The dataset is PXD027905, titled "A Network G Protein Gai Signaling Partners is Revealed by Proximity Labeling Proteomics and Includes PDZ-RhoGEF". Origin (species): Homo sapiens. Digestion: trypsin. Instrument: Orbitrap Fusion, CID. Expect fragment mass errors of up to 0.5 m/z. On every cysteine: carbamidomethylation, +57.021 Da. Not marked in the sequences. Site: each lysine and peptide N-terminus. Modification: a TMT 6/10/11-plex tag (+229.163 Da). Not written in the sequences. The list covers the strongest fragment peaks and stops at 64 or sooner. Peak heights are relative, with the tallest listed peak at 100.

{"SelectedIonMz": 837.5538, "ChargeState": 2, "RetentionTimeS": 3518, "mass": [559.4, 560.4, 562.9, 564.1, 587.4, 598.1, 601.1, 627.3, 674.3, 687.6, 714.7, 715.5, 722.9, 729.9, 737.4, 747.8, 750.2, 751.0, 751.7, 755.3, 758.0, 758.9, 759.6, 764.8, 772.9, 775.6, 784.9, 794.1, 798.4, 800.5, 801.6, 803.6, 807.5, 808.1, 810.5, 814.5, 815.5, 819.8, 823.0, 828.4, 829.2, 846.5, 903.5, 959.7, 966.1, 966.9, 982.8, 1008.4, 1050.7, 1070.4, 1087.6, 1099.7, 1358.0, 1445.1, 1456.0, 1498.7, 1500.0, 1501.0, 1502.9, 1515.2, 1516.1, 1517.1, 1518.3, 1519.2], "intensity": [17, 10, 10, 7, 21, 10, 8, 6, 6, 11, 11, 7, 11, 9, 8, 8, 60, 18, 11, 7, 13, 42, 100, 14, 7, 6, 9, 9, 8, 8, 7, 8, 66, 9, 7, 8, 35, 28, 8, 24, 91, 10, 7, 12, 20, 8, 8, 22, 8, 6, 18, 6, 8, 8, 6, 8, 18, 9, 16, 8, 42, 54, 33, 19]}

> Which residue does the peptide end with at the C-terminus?
R, arginine.

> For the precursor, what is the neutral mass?
The expression (m/z − 1.00728) × 2 evaluates to 1673.093 Da.

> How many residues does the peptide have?
It contains 9 residues.

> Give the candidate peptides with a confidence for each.
KQLATKAAR
Reliability: 99%

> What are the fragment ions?
559.4 a1, 587.4 b1, 674.3 y4, 687.6 a2, 775.6 y5, 800.5 a3, 810.5 b3-H2O, 846.5 y6, 959.7 y7, 1087.6 y8, 1358.0 b6, 1500.0 b8, 1501.0 b8 isotope

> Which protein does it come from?
Histone H3.3 (H3-3A, P84243), residues 19 to 27; number of other genes with the same peptide: 4.

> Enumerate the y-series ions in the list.
y4, y5, y6, y7 and y8.

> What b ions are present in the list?
b1, b6 and b8.

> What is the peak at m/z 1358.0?
What appears at m/z 1358.0 is b6, namely the first 6 residues (KQLATK), charge 1+.